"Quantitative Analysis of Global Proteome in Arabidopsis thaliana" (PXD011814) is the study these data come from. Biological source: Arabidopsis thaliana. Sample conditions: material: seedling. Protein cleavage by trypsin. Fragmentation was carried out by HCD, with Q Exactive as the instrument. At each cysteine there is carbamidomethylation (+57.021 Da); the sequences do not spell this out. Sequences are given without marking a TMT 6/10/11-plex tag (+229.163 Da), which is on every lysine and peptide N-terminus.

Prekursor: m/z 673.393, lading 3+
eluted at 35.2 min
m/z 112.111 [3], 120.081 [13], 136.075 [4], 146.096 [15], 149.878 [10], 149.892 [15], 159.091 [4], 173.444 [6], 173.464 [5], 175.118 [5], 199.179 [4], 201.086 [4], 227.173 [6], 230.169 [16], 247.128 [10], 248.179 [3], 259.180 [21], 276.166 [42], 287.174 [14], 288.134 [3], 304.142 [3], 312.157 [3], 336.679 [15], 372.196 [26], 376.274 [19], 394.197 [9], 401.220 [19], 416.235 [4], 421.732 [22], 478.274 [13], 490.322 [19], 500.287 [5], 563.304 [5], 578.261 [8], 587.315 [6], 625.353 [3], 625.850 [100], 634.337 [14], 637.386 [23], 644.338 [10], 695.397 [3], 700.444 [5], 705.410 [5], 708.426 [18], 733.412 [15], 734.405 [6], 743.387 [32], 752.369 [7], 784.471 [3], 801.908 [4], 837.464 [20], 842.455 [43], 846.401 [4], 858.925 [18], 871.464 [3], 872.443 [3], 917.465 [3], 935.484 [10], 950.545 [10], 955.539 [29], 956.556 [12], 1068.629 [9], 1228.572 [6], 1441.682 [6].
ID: ADQQAVLLLEAFNK
Chance of being right: 0.99
Explained intensity: 32% | Cleavages seen: 10 of 13 | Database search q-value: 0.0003
Peak annotations: 120.08 = immonium F, 230.17 = whole tag, 376.27 = y1, 416.24 = b2, 490.32 = y2, 637.39 = y3, 708.43 = y4, 743.39 = b5, 837.46 = y5, 842.46 = b6, 950.55 = y6, 955.54 = b7, 1068.63 = b8